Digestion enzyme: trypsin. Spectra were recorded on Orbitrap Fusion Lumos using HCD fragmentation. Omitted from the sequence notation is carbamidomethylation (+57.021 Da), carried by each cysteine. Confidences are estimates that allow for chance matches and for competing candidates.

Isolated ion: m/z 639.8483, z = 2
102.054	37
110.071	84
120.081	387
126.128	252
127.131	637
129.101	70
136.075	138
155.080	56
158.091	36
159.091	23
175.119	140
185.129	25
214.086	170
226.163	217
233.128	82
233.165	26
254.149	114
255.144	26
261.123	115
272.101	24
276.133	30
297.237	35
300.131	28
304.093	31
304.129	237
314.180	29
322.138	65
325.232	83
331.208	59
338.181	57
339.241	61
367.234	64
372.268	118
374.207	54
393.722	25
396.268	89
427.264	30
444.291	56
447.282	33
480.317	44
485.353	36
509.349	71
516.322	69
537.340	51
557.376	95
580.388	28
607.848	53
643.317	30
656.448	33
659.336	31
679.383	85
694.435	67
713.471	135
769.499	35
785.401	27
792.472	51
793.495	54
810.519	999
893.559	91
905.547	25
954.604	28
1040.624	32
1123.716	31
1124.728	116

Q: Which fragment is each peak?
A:
- y1 +R, 175.119
- y3 +GV, 331.208
- y4 +L, 444.291
- y5 +L, 557.376
- y6 +V, 656.448
- y7 +G, 713.471
- y8 +P, 810.519
- b3 +SSF, 322.138
- y1-NH3, 158.091
- y3-NH3, 314.180
- y4-NH3, 427.264
- y8-NH3, 793.495
- y9-CH4SO, 893.559
- y10-CH4SO, 1040.624
- b3-H2O, 304.129
- prec-CH4SO²⁺, 607.848
- internal-PGV, 254.149
- internal-PGVL, 367.234
- internal-PGVLL, 480.317
- internal-PGVLLG, 537.340
- imm F, 120.081

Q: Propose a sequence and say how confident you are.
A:
  SSFM[+15.9949]PGVLLGVR (99%)

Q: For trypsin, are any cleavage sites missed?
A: Missed sites: 0.

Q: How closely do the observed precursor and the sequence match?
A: By calculation the m/z is 639.8474, which means an error of +1.4 ppm.

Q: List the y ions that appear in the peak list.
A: y1, y3, y4, y5, y6, y7 and y8.

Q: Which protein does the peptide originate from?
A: 4-hydroxy-tetrahydrodipicolinate reductase (dapB, A0AA45R2Q6), residues 226 to 237.